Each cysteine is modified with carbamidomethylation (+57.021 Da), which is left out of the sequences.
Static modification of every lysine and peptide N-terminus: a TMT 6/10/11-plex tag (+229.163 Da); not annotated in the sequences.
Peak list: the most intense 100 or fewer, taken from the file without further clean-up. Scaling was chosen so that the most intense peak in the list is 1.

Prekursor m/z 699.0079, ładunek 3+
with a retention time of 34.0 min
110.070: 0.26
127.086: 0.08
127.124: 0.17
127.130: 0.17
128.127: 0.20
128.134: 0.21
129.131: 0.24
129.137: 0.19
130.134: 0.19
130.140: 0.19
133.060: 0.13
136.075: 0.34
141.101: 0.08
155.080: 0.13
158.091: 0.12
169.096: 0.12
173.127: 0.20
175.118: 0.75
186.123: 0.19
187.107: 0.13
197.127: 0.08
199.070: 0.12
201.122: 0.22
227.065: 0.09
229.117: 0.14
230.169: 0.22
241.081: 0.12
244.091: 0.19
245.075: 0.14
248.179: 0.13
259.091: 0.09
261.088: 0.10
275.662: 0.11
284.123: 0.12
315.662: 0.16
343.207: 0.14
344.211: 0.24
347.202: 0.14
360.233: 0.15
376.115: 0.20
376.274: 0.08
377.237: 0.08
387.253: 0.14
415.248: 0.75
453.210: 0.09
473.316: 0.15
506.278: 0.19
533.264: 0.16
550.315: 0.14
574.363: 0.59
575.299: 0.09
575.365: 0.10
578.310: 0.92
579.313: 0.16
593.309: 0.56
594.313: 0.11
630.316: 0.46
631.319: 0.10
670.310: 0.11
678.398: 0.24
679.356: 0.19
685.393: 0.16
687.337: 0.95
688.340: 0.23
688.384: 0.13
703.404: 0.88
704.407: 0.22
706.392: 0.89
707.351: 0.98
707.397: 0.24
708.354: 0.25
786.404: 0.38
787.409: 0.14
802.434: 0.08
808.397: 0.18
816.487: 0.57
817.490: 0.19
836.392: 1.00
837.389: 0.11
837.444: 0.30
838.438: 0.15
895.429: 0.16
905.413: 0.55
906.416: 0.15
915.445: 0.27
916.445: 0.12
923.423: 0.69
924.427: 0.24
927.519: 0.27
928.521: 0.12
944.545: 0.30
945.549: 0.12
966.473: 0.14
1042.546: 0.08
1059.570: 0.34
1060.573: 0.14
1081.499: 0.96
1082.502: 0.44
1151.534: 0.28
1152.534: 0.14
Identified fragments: y1+ (175.118), y3+ (347.202), y5+ (533.264), y6+ (630.316), y6++ (315.662), y7+ (687.337), y8+ (786.404), y9+ (915.445), b1+ (377.237), b2+ (506.278), b3+ (593.309), b4+ (706.392), b6+ (966.473), b7+ (1081.499), y1-NH3+ (158.091), y7-NH3+ (670.310), b3-H2O+ (575.299), b4-H2O+ (688.384), a4+ (678.398), int. PGE (284.123), int. MED (376.115), tag ion (230.169), reporter (127.124), reporter (127.130), reporter (128.127), reporter (128.134), reporter (129.131), reporter (129.137), reporter (130.134), reporter (130.140), b3+ 13C (594.313), y6+ 13C (631.319), y7+ 13C (688.340), b4+ 13C (707.397), y8+ 13C (787.409), y9+ 13C (916.445), b7+ 13C (1082.502)
Top candidate: FESIMEDVEVGPGETAR - 99%
Modified residues: only the fixed ones; Elemental formula: C87[13C]4H144N21[15N]O32S; Precursor mass error: -5.9 ppm; Backbone bonds with an ion: 13 of 16; Order not fixed by the main ion series: M5-E6, G13-E14, T15-A16

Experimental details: The proteins underwent trypsin digestion. The peptide ions were fragmented by HCD.